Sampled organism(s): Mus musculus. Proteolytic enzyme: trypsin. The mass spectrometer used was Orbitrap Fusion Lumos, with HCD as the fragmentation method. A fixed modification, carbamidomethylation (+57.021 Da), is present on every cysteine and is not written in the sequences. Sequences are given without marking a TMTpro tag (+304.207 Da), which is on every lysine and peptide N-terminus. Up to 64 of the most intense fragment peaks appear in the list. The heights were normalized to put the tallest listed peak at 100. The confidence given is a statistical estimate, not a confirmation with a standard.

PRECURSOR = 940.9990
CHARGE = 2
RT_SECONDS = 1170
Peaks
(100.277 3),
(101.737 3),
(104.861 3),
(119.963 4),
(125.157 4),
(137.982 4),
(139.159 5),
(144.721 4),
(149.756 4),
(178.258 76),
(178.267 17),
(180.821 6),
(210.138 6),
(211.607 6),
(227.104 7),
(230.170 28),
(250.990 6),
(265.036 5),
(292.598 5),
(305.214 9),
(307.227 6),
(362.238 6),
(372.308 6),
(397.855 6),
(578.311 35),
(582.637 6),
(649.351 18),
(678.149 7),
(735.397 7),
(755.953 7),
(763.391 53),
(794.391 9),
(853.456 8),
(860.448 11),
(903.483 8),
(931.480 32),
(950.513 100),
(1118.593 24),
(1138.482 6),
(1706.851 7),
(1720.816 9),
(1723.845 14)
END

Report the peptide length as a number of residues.
Residues: 13.

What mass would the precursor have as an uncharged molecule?
1879.983 Da; that is (m/z − 1.00728) times 2.

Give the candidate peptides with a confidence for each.
1. GTDANPAPGSKEE (high, 99%)

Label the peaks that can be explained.
- cleaved tag, 305.214
- b1, 362.238
- b3, 578.311
- b4, 649.351
- a5, 735.397
- b5, 763.391
- y5, 853.456
- b6, 860.448
- a7, 903.483
- b7, 931.480
- y6, 950.513
- y8, 1118.593

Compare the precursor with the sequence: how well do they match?
Computed m/z 940.9959, giving +3.3 ppm error.

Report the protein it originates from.
Extracellular matrix protein 1 (Ecm1, Q61508), residues 547 to 559; it is shared, with other genes numbering 2.

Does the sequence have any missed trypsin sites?
n = 1; after K11.

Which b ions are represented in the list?
b1, b3, b4, b5, b6 and b7.